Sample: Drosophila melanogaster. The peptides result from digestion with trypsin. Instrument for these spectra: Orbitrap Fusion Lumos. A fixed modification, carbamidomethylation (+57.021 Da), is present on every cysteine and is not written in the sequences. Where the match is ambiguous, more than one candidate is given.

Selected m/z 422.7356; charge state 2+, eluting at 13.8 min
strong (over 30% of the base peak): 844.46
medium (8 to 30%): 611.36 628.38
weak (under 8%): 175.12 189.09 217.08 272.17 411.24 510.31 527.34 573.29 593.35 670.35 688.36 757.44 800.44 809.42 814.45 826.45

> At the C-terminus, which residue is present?
Residue: arginine (R).

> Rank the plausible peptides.
SETVRPR (confidence 99%)

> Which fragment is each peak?
precursor 844.46, y_5-NH3 611.36, y_5 628.38, a_2 189.09, b_2 217.08, y_2 272.17, y_4-NH3 510.31, y_3-NH3 411.24, b_5 573.29, y_4 527.34, y_1 175.12, b_6 670.35

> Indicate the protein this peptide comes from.
Small ribosomal subunit protein eS10B (RpS10b, Q9VWG3), residues 98 to 104; it is shared, with other genes numbering 2.

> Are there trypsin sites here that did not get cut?
No missed sites.

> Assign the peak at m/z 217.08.
The peak at m/z 217.08 is b_2: the first 2 residues (SE), charge 1+.

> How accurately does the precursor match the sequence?
Compared with the calculated m/z (422.7354), the error amounts to +0.5 ppm.